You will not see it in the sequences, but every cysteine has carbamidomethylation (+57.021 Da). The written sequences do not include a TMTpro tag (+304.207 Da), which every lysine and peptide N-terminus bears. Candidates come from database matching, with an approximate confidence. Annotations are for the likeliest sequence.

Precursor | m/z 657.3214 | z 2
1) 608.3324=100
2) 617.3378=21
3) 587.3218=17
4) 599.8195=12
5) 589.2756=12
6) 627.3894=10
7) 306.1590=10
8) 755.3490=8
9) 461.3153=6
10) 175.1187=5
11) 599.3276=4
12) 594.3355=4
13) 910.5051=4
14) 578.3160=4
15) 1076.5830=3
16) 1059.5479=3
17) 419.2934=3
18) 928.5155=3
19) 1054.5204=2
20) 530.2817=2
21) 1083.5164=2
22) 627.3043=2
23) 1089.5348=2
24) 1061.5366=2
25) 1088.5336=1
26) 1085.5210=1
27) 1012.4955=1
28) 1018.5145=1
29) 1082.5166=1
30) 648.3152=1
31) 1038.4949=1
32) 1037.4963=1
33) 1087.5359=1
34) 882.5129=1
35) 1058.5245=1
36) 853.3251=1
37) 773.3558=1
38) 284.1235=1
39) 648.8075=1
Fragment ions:
175.1187  y1 +R
306.1590  y2 +M
589.2756  y5 +PGE
853.3251  y7 +PS[Phospho]
461.3153  b1 +R
755.3490  y7-H3PO4
627.3894  b3-H3PO4
910.5051  b6-H3PO4
608.3324  prec-H3PO4^2+
648.3152  prec-H2O^2+
648.8075  prec-NH3^2+
284.1235  int PGE
Suggested sequence: RPS[Phospho]PGEMR [almost certain]
Precursor mass error: -0.1 ppm | Share of listed intensity explained: 62% | Cleavages seen: 4 of 7 | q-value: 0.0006 | From protein: Phostensin (PPP1R18, Q6NYC8) | Position in protein: 123-130 | Measured neutral mass: 1312.628 Da | Stretches of unproven order: P2-S3, P4-E6

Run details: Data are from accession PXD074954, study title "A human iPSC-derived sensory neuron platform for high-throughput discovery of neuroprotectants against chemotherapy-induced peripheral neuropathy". Organism: Homo sapiens. Experimental condition: run type: fraction series; extract: Fe-NTA phosphopeptide enrichment; fraction: 9. Proteolysis: trypsin. Mass spectrometer Orbitrap Ascend, fragmentation HCD.